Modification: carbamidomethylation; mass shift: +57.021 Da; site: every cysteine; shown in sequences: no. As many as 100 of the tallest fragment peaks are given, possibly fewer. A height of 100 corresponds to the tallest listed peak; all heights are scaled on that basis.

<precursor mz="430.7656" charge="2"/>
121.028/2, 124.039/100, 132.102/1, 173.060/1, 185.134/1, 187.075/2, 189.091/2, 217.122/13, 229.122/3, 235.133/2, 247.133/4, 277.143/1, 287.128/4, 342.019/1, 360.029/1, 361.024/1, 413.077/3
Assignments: 132.10 y1
Candidate: NVAAFIIL [weak, 40%]

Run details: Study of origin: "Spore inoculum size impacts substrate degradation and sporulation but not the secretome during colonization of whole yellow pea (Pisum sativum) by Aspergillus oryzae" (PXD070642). The study covers Lathyrus oleraceus and Aspergillus oryzae RIB40. Sample details: material: aqueous extract of colonized pea; time: 7 days; medium: whole yellow pea (solid-state fermentation). Proteolysis: trypsin. MS/MS acquired on Orbitrap Exploris 480.